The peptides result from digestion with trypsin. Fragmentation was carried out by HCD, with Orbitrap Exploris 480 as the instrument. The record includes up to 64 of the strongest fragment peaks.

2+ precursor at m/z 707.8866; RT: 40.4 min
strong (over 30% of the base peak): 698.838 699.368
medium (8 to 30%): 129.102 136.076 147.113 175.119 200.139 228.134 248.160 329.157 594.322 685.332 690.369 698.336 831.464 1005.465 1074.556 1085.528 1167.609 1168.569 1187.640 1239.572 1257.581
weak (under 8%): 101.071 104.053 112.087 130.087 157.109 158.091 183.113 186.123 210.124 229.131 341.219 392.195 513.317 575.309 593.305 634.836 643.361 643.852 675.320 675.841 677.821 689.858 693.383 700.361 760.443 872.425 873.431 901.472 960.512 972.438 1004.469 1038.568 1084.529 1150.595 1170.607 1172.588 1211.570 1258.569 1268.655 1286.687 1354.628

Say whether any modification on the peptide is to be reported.
No, nothing to report.

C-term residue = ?
Lysine, K.

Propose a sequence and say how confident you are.
1. QVLNEANRIETK - 99%

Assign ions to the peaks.
prec-NH3(2+) 699.368; y10 1187.640; a2 200.139; y2 248.160; y1-H2O 129.102; b2 228.134; y9 1074.556; b10 1167.609; y10(2+) 594.322; y7 831.464; y1 147.113; y8 960.512; b10-NH3 1150.595; y11(2+) 643.852; b2-H2O 210.124; immonium R-NH3 112.087; y1-NH3 130.087; b11(2+) 634.836; b3 341.219; y10-NH3 1170.607; b10-H2O(2+) 575.309; b9 1038.568; a1 101.071; b11 1268.655; y11 1286.687

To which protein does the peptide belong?
Restriction endonuclease (DWX27_07580, A0AAQ0RTW8, Bacteroides intestinalis), residues 321 to 332.

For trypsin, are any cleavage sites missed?
Yes; the enzyme missed 1, after R8.